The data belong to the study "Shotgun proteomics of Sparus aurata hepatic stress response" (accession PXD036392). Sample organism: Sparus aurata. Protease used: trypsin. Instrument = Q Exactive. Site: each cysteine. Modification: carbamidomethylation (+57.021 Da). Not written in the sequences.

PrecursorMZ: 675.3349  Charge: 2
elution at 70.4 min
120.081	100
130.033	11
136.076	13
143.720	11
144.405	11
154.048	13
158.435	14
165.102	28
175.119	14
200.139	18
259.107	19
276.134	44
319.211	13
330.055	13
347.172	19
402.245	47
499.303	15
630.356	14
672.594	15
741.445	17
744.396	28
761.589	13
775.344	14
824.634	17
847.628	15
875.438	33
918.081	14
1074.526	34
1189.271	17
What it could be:
- FQAQMNLDGVAR (prob. 0.99)
Precursor mass error: -0.4 ppm; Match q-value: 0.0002; Source protein: Dicarboxylate carrier UCP2 (UCP1, A0A671VW90); Measured neutral mass: 1348.655 Da; Order not shown by the fragments: F1-Q2, L7-D8, G9-A11
Explained peaks:
120.081	100 [F immonium]
130.033	11 [n/a]
136.076	13 [n/a]
143.720	11 [n/a]
144.405	11 [n/a]
154.048	13 [n/a]
158.435	14 [n/a]
165.102	28 [n/a]
175.119	14 [y_1]
200.139	18 [n/a]
259.107	19 [b_2-NH3]
276.134	44 [b_2]
319.211	13 [n/a]
330.055	13 [n/a]
347.172	19 [b_3]
402.245	47 [y_4]
499.303	15 [n/a]
630.356	14 [y_6]
672.594	15 [n/a]
741.445	17 [n/a]
744.396	28 [y_7]
761.589	13 [n/a]
775.344	14 [n/a]
824.634	17 [n/a]
847.628	15 [n/a]
875.438	33 [y_8]
918.081	14 [n/a]
1074.526	34 [y_10]
1189.271	17 [n/a]